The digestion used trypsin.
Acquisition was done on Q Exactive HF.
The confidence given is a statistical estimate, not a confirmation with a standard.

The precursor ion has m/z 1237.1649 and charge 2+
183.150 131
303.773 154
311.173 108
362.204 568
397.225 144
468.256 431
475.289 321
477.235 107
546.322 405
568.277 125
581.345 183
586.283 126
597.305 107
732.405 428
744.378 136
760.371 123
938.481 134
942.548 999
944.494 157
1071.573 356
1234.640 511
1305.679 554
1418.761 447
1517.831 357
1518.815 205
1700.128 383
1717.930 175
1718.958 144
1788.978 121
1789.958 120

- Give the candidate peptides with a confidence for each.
  #1 GLSAEQVASLVLAYEPIWAIGTGK (confidence 99%)

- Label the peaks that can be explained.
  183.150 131 ?
303.773 154 ?
311.173 108 b4-H2O
362.204 568 y4
397.225 144 internal PIW
468.256 431 internal PIWA
475.289 321 y5
477.235 107 internal LAYE
546.322 405 y6
568.277 125 b6-H2O
581.345 183 internal PIWAI
586.283 126 b6
597.305 107 ?
732.405 428 y7
744.378 136 ?
760.371 123 ?
938.481 134 b10-H2O
942.548 999 y9
944.494 157 ?
1071.573 356 y10
1234.640 511 y11
1305.679 554 y12
1418.761 447 y13
1517.831 357 y14
1518.815 205 ?
1700.128 383 ?
1717.930 175 y16
1718.958 144 ?
1788.978 121 y17
1789.958 120 ?

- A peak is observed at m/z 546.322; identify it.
  m/z 546.322 is y6: the last 6 residues (AIGTGK), charge 1+.